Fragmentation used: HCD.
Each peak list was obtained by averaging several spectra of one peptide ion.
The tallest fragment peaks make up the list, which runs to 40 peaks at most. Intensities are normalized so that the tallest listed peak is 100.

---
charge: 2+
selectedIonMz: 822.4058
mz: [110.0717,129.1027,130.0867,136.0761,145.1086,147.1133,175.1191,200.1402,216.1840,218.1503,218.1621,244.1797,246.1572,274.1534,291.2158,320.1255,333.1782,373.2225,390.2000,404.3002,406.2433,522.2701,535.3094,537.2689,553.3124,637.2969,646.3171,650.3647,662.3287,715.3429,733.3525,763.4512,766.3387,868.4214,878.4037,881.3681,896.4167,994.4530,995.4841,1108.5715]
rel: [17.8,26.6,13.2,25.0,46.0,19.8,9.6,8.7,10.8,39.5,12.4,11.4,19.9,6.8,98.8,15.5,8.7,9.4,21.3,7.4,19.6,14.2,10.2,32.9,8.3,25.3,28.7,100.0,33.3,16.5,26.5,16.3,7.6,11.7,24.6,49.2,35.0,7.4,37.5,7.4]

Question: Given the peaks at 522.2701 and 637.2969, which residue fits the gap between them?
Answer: The residue mass of aspartate (D) is 115.0269, which matches the gap of 115.0268.

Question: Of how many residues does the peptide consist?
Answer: 11 residues long.

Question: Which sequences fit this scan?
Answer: (itraq4)-TFEDEDIPFDK(itraq4)
Match confidence: almost certain

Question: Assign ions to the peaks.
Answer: y1 at 291.2158, y2 at 406.2433, y3 at 553.3124, y4 at 650.3647, y5 at 763.4512, b1 at 246.1572, b3 at 522.2701, b4 at 637.2969, b5 at 766.3387, b6 at 881.3681, b7 at 994.4530, y3-H2O at 535.3094, y5-H2O 2+ at 373.2225, a1 at 218.1621, whole tag at 145.1086

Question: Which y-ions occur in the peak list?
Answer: y1, y2, y3, y4 and y5.

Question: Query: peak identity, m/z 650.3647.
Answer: Identity of m/z 650.3647: y4 - the last 4 residues (PFDK), charge 1+.